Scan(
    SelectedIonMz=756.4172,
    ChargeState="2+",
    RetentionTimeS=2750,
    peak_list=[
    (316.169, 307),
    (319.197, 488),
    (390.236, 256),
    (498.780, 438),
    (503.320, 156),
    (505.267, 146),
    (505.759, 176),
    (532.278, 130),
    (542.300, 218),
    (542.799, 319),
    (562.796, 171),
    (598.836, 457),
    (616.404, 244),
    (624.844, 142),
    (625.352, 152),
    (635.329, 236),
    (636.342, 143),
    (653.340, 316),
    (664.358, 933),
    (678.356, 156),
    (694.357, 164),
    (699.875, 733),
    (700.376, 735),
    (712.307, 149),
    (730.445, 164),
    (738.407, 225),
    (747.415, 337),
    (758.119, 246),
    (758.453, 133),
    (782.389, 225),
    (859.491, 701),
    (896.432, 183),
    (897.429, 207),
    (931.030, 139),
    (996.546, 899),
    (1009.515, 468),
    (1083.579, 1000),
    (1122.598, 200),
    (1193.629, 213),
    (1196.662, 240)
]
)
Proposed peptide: IAMLSHENLLAATK - 85% or another sequence or form - 15%
Formula: C66H114N18O20S
Monoisotopic mass: 1510.8177 Da
Share of listed intensity explained: 82%
Order not fixed by the main ion series: A12-K14
Fragment ions: 319.197: y3, 390.236: y4, 503.320: y5, 616.404: y6, 730.445: y7, 859.491: y8, 996.546: y9, 498.780: y9++, 1083.579: y10, 542.300: y10++, 1196.662: y11, 598.836: y11++, 664.358: y12++, 699.875: y13++, 316.169: b3, 653.340: b6, 782.389: b7, 896.432: b8, 1009.515: b9, 505.267: b9++, 1122.598: b10, 1193.629: b11, 635.329: b6-H2O, 625.352: a6, 747.415: prec-H2O++, 700.376: y13++ iso1, 897.429: b8 iso1

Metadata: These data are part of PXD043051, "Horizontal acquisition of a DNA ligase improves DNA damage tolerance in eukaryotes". The sample comes from Adineta vaga. Conditions of this sample: material: whole animal soluble protein extract. Digestion: trypsin. Spectra were acquired on timsTOF Pro.